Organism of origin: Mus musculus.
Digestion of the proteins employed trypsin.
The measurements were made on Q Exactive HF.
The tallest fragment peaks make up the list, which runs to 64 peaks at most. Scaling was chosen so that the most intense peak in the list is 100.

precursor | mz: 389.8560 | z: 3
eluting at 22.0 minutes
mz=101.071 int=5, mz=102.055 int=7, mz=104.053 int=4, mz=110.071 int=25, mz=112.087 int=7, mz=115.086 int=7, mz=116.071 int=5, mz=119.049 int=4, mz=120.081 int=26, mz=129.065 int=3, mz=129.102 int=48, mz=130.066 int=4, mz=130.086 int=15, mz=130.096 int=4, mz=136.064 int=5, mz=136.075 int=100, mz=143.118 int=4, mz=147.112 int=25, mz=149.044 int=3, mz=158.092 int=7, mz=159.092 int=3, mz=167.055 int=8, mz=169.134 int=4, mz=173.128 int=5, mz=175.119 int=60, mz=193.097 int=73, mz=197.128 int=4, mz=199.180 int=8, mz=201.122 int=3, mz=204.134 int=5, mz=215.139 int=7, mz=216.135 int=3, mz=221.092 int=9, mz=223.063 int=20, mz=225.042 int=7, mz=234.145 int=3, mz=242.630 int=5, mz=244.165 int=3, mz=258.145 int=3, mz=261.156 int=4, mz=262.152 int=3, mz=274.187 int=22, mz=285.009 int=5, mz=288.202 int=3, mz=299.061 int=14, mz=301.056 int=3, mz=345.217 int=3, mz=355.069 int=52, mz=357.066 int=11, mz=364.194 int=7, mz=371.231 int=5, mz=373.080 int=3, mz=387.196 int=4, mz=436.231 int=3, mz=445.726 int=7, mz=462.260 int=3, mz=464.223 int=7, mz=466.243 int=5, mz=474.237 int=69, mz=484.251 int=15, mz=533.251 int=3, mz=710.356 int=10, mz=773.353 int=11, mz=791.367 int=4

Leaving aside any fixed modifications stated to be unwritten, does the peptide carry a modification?
Modifications to report: none.

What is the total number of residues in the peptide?
10 residues.

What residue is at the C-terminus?
Arginine, i.e. R.

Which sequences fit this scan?
GYGYSRPPDR - 0.99

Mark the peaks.
112.087  R-17 immonium
136.075  Y immonium
158.092  y1-17
175.119  y1
193.097  a2
221.092  b2
242.630  y4^2+
364.194  y6^2+
387.196  y3
445.726  y7^2+
464.223  internal GYSR
466.243  y4-18
474.237  y8^2+
484.251  y4
710.356  y6-17

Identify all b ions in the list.
b2.